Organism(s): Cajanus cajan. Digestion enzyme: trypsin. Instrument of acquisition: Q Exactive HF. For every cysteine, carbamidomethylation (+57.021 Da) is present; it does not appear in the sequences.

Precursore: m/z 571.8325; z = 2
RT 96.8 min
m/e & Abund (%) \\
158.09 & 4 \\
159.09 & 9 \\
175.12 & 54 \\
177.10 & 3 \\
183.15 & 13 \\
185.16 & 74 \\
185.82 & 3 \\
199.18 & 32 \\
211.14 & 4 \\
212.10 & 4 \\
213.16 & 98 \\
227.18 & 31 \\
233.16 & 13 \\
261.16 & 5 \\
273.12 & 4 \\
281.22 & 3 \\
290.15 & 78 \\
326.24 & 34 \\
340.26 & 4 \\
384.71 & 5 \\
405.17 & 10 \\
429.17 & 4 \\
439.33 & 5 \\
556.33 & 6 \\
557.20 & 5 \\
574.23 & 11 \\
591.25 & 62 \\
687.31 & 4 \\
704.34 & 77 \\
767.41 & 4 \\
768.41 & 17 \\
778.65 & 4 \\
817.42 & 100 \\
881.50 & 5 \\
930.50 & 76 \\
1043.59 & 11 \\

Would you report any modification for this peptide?
None.

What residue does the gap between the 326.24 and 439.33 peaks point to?
Observed difference: 113.09. Matching residue: leucine or isoleucine (L/I). Residue mass: 113.08.

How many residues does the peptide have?
The peptide is 9 residues long.

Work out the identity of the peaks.
817.42 -> y6, 213.16 -> b2, 290.15 -> y2, 704.34 -> y5, 930.50 -> y7, 185.16 -> a2, 591.25 -> y4, 175.12 -> y1, 326.24 -> b3, 199.18 -> internal LI-CO, 227.18 -> internal LI, 1043.59 -> y8, 574.23 -> y4-NH3, 405.17 -> y3, 159.09 -> imm. W, 439.33 -> b4, 273.12 -> y2-NH3, 158.09 -> y1-NH3, 340.26 -> internal LIL, 687.31 -> y5-NH3

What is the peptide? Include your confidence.
VLILIWDDR, probability 0.99

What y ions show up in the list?
y1, y2, y3, y4, y5, y6, y7 and y8.

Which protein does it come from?
Phospholipase D (KK1_000207, A0A151SH51), residues 267 to 275.

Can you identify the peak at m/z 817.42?
You are looking at y6 at m/z 817.42, which corresponds to the last 6 residues (LIWDDR), charge 1+.